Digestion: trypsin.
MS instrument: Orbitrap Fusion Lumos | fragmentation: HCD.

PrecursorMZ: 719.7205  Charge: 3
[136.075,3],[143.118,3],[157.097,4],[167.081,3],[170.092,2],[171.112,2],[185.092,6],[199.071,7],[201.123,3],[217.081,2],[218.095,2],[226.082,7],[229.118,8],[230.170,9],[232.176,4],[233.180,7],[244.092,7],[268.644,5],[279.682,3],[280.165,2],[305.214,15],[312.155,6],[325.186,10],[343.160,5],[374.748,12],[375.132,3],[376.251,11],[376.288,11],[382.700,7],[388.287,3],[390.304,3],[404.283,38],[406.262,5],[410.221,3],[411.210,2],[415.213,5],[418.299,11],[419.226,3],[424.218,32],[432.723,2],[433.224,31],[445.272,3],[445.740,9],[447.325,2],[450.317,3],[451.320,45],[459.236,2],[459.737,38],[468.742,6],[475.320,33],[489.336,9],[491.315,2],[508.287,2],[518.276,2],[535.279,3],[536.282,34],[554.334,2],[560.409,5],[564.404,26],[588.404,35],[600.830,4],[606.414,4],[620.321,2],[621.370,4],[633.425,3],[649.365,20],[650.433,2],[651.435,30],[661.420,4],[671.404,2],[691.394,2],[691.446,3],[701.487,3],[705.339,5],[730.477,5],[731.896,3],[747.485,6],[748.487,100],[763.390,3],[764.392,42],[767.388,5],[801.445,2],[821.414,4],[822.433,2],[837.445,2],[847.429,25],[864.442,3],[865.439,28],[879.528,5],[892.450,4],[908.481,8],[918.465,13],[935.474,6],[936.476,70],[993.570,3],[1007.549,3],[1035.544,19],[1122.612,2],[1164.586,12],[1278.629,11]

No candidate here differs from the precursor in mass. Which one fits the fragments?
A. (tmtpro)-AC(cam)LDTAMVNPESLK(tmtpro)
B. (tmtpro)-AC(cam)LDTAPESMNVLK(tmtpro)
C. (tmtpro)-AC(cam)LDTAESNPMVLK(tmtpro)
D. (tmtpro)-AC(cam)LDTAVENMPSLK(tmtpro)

D.

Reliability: near certain
Marked peaks: int AV-CO at 143.118 | int PS-CO at 157.097 | int PS-H2O at 167.081 | int AV at 171.112 | int PS at 185.092 | int DT-H2O at 199.071 | int SL at 201.123 | int DT at 217.081 | int EN-H2O at 226.082 | int LD at 229.118 | int EN at 244.092 | intact tag at 305.214 | int VEN at 343.160 | y4(2+) at 374.748 | int ENM at 375.132 | b1 at 376.251 | y1 at 451.320 | a2 at 508.287 | b2-H2O at 518.276 | b2 at 536.282 | y2 at 564.404 | a3 at 621.370 | y3-H2O at 633.425 | b3 at 649.365 | y3 at 651.435 | y4-H2O at 730.477 | y4 at 748.487 | b4 at 764.392 | a5 at 837.445 | b5-H2O at 847.429 | b5 at 865.439 | y5 at 879.528 | a6 at 908.481 | b6-H2O at 918.465 | b6 at 936.476 | y6 at 993.570 | a7 at 1007.549 | b7 at 1035.544 | y7 at 1122.612 | b8 at 1164.586 | b9 at 1278.629